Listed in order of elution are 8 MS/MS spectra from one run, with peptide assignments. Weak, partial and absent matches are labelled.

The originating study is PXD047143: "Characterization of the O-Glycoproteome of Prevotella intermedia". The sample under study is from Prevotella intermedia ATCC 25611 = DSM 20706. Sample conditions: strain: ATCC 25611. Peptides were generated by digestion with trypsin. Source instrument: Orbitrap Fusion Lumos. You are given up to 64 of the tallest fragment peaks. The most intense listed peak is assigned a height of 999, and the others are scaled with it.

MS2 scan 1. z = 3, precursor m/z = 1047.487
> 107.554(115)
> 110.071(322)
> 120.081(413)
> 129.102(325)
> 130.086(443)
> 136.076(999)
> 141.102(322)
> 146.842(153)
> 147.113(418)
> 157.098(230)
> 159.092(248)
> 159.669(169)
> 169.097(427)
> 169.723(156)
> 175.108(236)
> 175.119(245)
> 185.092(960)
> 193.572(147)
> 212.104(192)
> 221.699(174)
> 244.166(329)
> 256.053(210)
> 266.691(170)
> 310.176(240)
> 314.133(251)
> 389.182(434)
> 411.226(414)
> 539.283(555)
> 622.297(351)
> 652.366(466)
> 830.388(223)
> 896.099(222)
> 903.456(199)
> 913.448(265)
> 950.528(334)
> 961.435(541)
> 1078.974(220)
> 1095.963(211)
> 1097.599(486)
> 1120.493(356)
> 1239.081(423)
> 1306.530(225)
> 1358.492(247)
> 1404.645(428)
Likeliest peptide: KGEPGYN[Deamidated]VSSYMHGQQYDFGLQLGATYK with an M+1 precursor (highly likely, 85%) / something else (less likely, 15%)
Observed mass: 3139.439 Da (M+1 peak)
What each peak is: 136.076 immonium Y; 539.283 y5; 1097.599 y10; 652.366 y6; 130.086 y1-NH3; 1404.645 y25-NH3^2+; 169.097 b2-NH3; 147.113 y1; 411.226 y3; 120.081 immonium F; 950.528 y9; 129.102 y1-H2O; 110.071 immonium H; 913.448 y16^2+; 310.176 y2

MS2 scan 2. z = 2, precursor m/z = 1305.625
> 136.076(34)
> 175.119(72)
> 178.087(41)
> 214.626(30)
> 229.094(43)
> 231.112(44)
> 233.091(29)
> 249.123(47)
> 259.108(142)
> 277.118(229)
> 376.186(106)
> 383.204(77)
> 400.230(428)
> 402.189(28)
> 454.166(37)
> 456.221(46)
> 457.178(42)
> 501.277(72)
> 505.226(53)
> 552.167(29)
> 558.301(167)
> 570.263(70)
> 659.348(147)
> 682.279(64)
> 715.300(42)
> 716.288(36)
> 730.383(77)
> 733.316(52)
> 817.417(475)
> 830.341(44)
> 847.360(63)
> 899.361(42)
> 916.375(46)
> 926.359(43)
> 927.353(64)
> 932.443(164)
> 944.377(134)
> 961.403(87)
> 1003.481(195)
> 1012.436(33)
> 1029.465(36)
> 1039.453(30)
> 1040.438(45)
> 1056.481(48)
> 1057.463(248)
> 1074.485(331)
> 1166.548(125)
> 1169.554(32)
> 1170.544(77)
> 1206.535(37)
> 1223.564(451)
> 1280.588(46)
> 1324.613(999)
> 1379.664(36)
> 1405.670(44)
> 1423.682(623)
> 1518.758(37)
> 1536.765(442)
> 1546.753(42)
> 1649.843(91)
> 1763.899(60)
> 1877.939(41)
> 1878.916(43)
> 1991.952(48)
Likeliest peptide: none found
Observed mass: 2609.235 Da

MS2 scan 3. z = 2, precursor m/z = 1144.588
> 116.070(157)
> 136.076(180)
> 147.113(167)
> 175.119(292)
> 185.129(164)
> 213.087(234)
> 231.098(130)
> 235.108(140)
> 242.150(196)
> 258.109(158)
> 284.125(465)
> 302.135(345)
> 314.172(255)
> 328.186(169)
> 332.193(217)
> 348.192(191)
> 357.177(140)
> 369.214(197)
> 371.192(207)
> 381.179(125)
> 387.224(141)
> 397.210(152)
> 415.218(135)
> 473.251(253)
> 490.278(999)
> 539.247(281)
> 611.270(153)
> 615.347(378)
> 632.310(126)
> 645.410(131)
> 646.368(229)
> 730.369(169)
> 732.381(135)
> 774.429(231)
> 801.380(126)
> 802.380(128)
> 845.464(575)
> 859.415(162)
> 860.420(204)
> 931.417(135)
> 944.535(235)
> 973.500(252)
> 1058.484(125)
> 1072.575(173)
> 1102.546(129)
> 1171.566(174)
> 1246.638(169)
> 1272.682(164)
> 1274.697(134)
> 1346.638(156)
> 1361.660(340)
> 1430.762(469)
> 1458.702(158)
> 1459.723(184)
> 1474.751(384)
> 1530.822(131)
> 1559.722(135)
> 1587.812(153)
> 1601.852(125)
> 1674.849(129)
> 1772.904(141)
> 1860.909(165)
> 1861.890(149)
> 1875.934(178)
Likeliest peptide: LAEVSNSIIDQC[Propionamide]VAQGVPFAR (more likely than not, 75%) / something else (less likely, 25%)
Observed mass: 2287.161 Da
What each peak is: 490.278 y4; 845.464 y8; 1474.751 y13; 1361.660 y12; 175.119 y1; 314.172 b3; 473.251 y4-NH3; 944.535 y9; 774.429 y7; 646.368 y6; 1875.934 y17; 1246.638 y11; 185.129 b2; 357.177 internal IDQ; 1674.849 y15

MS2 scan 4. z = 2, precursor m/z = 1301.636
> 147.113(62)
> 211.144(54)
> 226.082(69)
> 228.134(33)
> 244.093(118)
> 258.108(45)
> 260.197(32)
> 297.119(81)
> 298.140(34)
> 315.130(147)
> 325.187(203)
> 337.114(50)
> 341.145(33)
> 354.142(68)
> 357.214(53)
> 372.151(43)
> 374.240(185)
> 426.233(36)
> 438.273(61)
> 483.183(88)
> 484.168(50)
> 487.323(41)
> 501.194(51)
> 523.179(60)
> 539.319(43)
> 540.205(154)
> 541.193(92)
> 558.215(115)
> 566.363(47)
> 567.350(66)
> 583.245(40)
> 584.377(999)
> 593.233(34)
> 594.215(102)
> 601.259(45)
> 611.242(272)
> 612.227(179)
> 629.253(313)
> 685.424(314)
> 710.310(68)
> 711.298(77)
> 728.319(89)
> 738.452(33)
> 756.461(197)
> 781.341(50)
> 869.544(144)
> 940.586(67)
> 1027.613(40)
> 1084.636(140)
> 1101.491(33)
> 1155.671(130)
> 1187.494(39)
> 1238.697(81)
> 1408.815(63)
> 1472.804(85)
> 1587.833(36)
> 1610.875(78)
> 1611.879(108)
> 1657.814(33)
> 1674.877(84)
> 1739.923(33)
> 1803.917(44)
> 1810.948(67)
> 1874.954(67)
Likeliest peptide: [Acetyl]-SNAGEGAVAESDGIM[Oxidation]AGSALATPINLK (less likely, 30%) / something else (more likely than not, 70%)
Observed mass: 2601.257 Da
What each peak is: 584.377 y5; 685.424 y6; 629.253 b7; 611.242 b7-H2O; 325.187 internal PIN; 756.461 y7; 374.240 y3; 612.227 b7-NH3; 540.205 b6-H2O; 315.130 b3; 869.544 y8; 1084.636 y11; 1155.671 y12; 244.093 b2; 558.215 b6; 1611.879 y17-CH4SO M+1; 541.193 b6-NH3; 728.319 b8; 483.183 b5-H2O; 1472.804 y15; 1674.877 y17; 297.119 b3-H2O; 1610.875 y17-CH4SO; 711.298 b8-NH3; 226.082 b2-H2O; 710.310 b8-H2O; 354.142 b4-H2O; 1810.948 y19-CH4SO; 1874.954 y19; 940.586 y9; 567.350 y5-NH3; 1408.815 y15-CH4SO; 147.113 y1; 438.273 internal PINL; 211.144 internal PI; 357.214 y3-NH3; 501.194 b5; 781.341 b9-H2O; 484.168 b5-NH3; 601.259 a7; 258.108 internal AGE; 1803.917 y18; 372.151 b4; 487.323 y4; 1027.613 y10; 1587.833 y16; 426.233 internal TPIN; 738.452 y7-H2O; 228.134 internal IN; 1739.923 y18-CH4SO; 260.197 y2

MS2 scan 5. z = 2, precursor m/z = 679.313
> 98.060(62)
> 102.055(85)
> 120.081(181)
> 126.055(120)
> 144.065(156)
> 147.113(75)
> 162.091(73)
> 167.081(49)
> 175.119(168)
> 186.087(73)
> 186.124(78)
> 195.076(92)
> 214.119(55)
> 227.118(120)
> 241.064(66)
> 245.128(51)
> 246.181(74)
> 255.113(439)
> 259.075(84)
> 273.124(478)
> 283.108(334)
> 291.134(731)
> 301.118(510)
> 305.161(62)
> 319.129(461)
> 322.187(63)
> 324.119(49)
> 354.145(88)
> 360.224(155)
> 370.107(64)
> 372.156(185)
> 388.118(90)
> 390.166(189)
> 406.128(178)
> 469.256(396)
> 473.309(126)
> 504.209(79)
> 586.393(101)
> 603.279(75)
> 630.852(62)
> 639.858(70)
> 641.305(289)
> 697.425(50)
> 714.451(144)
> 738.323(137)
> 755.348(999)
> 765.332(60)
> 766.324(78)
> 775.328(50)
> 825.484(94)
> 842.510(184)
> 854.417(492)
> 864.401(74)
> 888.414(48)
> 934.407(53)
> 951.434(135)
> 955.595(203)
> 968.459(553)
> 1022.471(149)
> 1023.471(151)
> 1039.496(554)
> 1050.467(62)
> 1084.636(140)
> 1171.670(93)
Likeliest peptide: [Acetyl]-EFANVNGDFFR (highly likely, 85%) / something else (less likely, 15%)
Observed mass: 1356.611 Da
What each peak is: 755.348 y6; 291.134 a2; 1039.496 y9; 968.459 y8; 301.118 b2-H2O; 854.417 y7; 319.129 b2; 469.256 y3; 641.305 y5; 390.166 b3; 372.156 b3-H2O; 120.081 immonium F; 175.119 y1; 144.065 a1; 1023.471 y9-NH3 M+1; 1022.471 y9-NH3; 738.323 y6-NH3; 951.434 y8-NH3; 102.055 immonium E; 504.209 b4; 186.124 internal NV-CO; 603.279 b5; 186.087 internal AN; 322.187 y2; 305.161 y2-NH3; 214.119 internal NV

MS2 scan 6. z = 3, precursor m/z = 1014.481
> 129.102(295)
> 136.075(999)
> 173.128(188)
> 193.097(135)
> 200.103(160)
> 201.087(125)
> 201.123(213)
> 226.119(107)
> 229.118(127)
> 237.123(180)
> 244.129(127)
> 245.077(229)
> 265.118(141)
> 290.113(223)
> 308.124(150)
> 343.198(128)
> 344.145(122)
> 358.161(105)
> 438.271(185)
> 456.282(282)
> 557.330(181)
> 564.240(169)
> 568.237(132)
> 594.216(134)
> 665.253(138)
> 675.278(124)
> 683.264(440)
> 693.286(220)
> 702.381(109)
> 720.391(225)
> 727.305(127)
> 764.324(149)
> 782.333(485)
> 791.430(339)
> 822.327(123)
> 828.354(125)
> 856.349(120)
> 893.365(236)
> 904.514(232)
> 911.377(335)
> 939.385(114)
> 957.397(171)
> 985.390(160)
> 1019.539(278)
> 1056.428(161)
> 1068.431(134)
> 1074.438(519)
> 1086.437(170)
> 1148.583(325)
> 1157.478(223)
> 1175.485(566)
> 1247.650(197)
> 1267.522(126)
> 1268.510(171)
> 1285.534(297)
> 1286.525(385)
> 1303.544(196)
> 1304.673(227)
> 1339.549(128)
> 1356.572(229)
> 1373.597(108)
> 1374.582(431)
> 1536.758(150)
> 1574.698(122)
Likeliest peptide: VDKLTYALDEVGYSIAQTYEVN[Ammonia-loss]HTEEA (more likely than not, 75%) / something else (less likely, 25%)
Observed mass: 3040.421 Da
What each peak is: 136.075 immonium Y; 1175.485 y10; 1074.438 y9; 782.333 y7; 683.264 y6; 1374.582 y12; 1286.525 y11-NH3; 791.430 b7; 911.377 y8; 1148.583 b10; 1285.534 y11-H2O; 456.282 b4; 1019.539 b9; 893.365 y8-H2O; 904.514 b8; 245.077 internal DE; 1356.572 y12-H2O; 1304.673 b12; 720.391 b6; 1157.478 y10-H2O; 290.113 internal GYS-H2O; 201.123 internal SI; 1247.650 b11; 1303.544 y11; 173.128 internal SI-CO; 438.271 b4-H2O; 557.330 b5; 237.123 internal TY-CO; 1056.428 y9-H2O; 200.103 internal AQ; 308.124 internal GYS; 1536.758 b14-H2O; 764.324 y7-H2O; 265.118 internal TY; 665.253 y6-H2O; 568.237 y5-H2O; 343.198 b3; 244.129 internal DK; 229.118 internal LD; 201.087 y2-H2O; 1574.698 y14; 344.145 internal DEV; 702.381 b6-H2O; 358.161 internal LDE

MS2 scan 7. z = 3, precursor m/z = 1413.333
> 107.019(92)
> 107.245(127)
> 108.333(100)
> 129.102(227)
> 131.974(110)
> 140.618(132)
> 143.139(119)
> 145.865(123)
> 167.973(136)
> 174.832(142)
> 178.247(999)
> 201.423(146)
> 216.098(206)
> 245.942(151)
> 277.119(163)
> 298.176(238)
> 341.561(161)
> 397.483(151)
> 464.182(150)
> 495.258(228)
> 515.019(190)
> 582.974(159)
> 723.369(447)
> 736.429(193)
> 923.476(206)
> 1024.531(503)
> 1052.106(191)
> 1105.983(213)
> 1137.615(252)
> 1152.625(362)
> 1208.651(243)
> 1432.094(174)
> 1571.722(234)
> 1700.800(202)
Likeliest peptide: KITTLDFSNFNTDNVTNTNTMFFSC[Carbamidomethyl]DAITSLDLSNFK with an M+1 precursor (about even, 55%) / something else (about even, 45%)
Observed mass: 4236.977 Da (M+1 peak)
What each peak is: 1024.531 y9; 723.369 y6; 1137.615 y10; 1208.651 y11; 495.258 y4; 129.102 y1-H2O; 923.476 y8

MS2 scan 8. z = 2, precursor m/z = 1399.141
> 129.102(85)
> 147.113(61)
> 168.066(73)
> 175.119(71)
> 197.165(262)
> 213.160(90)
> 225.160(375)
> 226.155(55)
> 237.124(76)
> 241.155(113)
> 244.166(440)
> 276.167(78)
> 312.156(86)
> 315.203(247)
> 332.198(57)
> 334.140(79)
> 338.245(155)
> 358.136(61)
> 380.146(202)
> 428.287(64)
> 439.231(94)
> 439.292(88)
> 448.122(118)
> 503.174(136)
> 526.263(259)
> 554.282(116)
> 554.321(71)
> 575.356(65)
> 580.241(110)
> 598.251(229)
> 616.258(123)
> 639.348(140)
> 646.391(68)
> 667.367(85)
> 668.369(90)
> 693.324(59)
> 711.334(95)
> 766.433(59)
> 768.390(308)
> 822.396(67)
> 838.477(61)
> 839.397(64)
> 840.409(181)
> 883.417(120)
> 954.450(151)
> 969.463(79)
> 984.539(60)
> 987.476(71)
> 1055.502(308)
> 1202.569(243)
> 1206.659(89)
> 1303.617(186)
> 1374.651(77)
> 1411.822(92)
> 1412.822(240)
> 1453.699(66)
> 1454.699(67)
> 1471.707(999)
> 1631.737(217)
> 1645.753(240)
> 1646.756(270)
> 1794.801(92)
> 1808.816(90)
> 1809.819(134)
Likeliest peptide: [Acetyl]-VVLTDGNDFYC[Carbamidomethyl]PATFTADEISYTR (more likely than not, 80%) / something else (less likely, 20%)
Observed mass: 2796.267 Da
What each peak is: 1471.707 y13; 768.390 y6; 1055.502 y9; 526.263 y4; 1202.569 y10; 1631.737 y14; 1303.617 y11; 954.450 y8; 639.348 y5; 883.417 y7; 241.155 b2; 439.231 y3; 1794.801 y15; 213.160 a2; 276.167 y2; 1374.651 y12; 175.119 y1; 1454.699 y13-H2O M+1; 1453.699 y13-H2O